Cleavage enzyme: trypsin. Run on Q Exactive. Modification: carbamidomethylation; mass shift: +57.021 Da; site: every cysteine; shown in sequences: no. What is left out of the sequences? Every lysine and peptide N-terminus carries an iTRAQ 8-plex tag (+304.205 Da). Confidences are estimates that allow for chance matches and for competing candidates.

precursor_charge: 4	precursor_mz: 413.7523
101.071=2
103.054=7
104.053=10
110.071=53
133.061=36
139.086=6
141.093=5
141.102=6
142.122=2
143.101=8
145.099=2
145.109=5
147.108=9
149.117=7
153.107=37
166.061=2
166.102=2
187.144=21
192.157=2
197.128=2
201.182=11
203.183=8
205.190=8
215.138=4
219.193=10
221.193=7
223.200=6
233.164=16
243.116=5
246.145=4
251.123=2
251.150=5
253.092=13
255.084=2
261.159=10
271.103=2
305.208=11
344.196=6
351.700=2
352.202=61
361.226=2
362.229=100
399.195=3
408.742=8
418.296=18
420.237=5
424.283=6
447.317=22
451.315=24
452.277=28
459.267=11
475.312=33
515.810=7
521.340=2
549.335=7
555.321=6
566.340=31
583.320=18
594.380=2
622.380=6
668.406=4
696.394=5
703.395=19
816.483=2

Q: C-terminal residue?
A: K, lysine.

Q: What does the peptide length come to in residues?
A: It has 9 residues.

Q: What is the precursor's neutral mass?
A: It comes to 1650.980 Da, via (m/z − 1.00728) × 4.

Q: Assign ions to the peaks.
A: [(451.315, "y1 +K"), (566.340, "y2 +D"), (703.395, "y3 +H"), (352.202, "y3^2+"), (816.483, "y4 +I"), (408.742, "y4^2+"), (459.267, "y5^2+ +T"), (515.810, "y6^2+ +I"), (362.229, "b1 +G"), (475.312, "b2 +L"), (622.380, "b3 +F"), (447.317, "a2"), (594.380, "a3"), (187.144, "IT-CO internal"), (197.128, "IT-H2O internal"), (215.138, "IT internal"), (233.164, "LF-CO internal"), (251.150, "IH internal"), (253.092, "HD internal"), (261.159, "LF internal"), (110.071, "imm H"), (305.208, "cleaved tag")]

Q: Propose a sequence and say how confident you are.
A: GLFITIHDK
Match confidence: 0.99
Alternative assignments: none

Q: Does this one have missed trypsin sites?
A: No missed sites.